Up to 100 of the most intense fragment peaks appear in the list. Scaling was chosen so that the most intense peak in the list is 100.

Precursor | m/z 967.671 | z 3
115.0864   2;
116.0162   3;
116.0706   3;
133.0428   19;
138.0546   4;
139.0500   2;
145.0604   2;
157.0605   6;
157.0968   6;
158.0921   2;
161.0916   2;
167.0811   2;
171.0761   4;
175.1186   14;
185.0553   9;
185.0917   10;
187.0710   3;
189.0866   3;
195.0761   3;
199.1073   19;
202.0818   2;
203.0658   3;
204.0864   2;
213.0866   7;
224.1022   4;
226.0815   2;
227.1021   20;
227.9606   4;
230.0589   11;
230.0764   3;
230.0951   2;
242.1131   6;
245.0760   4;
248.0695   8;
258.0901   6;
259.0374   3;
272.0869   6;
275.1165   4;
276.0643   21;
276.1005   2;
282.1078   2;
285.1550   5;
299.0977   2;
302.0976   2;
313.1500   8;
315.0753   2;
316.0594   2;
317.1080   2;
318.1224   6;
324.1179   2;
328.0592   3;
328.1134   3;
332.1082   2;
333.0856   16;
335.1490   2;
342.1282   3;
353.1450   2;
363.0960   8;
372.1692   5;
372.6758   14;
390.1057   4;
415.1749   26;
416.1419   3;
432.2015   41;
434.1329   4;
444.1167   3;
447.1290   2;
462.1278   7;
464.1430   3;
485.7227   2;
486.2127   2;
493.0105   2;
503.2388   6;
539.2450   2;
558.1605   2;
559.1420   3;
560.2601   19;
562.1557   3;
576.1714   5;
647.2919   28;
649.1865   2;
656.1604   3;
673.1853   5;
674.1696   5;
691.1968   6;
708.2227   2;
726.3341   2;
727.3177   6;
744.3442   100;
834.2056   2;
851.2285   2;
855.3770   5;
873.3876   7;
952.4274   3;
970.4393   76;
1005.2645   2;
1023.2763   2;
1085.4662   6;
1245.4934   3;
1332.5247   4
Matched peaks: a1+ 133.0428, internal SG 145.0604, internal PS-CO 157.0968, y1-NH3+ 158.0921, internal TS-CO 161.0916, internal PS-H2O 167.0811, internal TS-H2O 171.0761, y1+ 175.1186, internal SD-H2O 185.0553, internal PS 185.0917, internal GE 187.0710, internal TS 189.0866, internal PE-CO 199.1073, internal NS 202.0818, internal SD 203.0658, internal DP 213.0866, internal PSG-H2O 224.1022, internal PE 227.1021, internal ND 230.0764, internal PC[Carbamidomethyl]-CO 230.0951, internal PSG 242.1131, internal DE 245.0760, a2+ 248.0695, internal PC[Carbamidomethyl] 258.0901, b2+ 276.0643, internal DNS-H2O 299.0977, internal DGE 302.0976, internal PSGA 313.1500, b3-H2O+ 315.0753, internal DNS 317.1080, y2-NH3+ 318.1224, internal DPE-H2O 324.1179, internal SDE 332.1082, b3+ 333.0856, y2+ 335.1490, internal DPE 342.1282, internal SC[Carbamidomethyl]D 363.0960, y7++ 372.6758, internal NDC[Carbamidomethyl] 390.1057, y3-NH3+ 415.1749, internal DGEN 416.1419, y3+ 432.2015, a4+ 434.1329, b4-H2O+ 444.1167, internal NDC[Carbamidomethyl]G 447.1290, b4+ 462.1278, internal TSC[Carbamidomethyl]D 464.1430, y9++ 485.7227, y4-NH3+ 486.2127, y4+ 503.2388, internal PEPSGA 539.2450, b5-H2O+ 558.1605, b5-NH3+ 559.1420, y5+ 560.2601, b5+ 576.1714, y6+ 647.2919, b6-H2O+ 673.1853, b6-NH3+ 674.1696, b6+ 691.1968, y7-H2O+ 726.3341, y7-NH3+ 727.3177, y7+ 744.3442, b7-NH3+ 834.2056, b7+ 851.2285, y8-H2O+ 855.3770, y8+ 873.3876, y9-H2O+ 952.4274, y9+ 970.4393, b9-H2O+ 1005.2645, b9+ 1023.2763, y10+ 1085.4662, y11+ 1245.4934, y12+ 1332.5247
Best hit: C[Carbamidomethyl]DGENDC[Carbamidomethyl]GDNSDETSC[Carbamidomethyl]DPEPSGAPC[Carbamidomethyl]R
Assignment confidence: 99%
Mods: carbamidomethylation on C1, carbamidomethylation on C7, carbamidomethylation on C16 and carbamidomethylation on C25; Calculated monoisotopic mass: 2899.9862 Da; Intensity explained: 88%; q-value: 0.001; Protein match: Terribly reduced optic lobes, isoform BD (trol, A0ACD4DAU3); Taxon: Drosophila melanogaster; Observed mass: 2899.991 Da; Stretches of unproven order: C1-D2, G8-D9, N10-T14

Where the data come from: This one is from Drosophila melanogaster. The sample: material: embryos; time: 18-24 h after egg laying; extract: anti-HA immunoprecipitation; mixed conditions: BRWD3-HA IP and Oregon-R control IP, 3 replicates each. The sample was digested using trypsin. The mass spectrometer used was Orbitrap Fusion, with HCD as the fragmentation method.